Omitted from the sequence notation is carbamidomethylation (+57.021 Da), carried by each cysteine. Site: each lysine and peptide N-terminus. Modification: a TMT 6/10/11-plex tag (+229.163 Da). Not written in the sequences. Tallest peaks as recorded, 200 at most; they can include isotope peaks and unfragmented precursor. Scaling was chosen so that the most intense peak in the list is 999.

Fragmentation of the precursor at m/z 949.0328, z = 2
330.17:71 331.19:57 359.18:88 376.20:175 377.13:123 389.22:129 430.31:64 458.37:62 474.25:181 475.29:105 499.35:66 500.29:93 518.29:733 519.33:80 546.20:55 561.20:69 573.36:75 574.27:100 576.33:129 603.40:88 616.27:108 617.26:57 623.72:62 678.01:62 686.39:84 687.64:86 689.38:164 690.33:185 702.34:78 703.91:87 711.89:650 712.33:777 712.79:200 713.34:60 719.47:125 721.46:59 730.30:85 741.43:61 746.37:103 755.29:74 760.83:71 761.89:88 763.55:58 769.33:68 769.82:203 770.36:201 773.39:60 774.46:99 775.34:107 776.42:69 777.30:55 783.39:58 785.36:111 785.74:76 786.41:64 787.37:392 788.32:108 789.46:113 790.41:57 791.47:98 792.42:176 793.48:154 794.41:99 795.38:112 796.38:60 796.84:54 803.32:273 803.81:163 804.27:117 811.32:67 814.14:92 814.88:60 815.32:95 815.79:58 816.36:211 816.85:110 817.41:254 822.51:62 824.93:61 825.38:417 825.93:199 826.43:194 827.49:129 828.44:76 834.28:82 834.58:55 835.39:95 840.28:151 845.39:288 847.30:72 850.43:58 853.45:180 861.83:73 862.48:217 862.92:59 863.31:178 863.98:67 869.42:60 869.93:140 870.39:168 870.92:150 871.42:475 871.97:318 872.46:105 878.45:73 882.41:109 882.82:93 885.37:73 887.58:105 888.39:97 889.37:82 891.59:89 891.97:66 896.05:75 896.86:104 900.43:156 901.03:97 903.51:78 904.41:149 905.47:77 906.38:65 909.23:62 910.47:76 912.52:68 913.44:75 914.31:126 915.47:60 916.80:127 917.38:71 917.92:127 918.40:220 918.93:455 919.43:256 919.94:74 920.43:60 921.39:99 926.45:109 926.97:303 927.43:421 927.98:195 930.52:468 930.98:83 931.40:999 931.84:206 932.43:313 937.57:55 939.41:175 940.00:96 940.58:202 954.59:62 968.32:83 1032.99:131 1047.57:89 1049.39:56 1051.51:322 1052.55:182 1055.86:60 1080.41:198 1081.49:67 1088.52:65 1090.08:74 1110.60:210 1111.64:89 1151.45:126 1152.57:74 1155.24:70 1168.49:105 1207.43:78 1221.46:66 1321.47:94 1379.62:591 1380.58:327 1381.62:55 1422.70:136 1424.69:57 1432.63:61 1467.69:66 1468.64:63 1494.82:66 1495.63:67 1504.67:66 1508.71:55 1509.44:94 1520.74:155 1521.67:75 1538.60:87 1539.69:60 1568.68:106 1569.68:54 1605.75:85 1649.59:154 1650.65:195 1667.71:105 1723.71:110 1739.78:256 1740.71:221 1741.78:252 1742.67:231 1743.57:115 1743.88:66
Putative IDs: {"EDSQ[Deamidated]RPGAHLTVK": "30%", "EDSQRPGAHLTVK with an M+1 precursor": "30%"}
The 1 Da shift has two readings: isotope or deamidation.
Peak annotations for the leading candidate:
* 359.18 = b1
* 376.20 = y1
* 458.37 = y2-NH3
* 474.25 = b2
* 561.20 = b3
* 576.33 = y3
* 689.38 = y4
* 690.33 = b4
* 711.89 = b11^2
* 926.45 = b6-NH3
* 937.57 = y7-NH3
* 940.00 = p-H2O^2
* 954.59 = y7
* 1051.51 = y8
* 1052.55 = y8+i
* 1422.70 = b11
* 1504.67 = b12-NH3

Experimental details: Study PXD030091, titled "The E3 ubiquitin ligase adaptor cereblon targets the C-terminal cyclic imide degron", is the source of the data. Species listed for the study: Homo sapiens and Bos taurus. Experimental condition: strain: HEK293T; material: cells. Proteolytic enzyme: trypsin. Note that the data were acquired on Orbitrap Fusion Lumos with CID fragmentation. Low-resolution MS/MS; allow 0.5 m/z on fragment masses.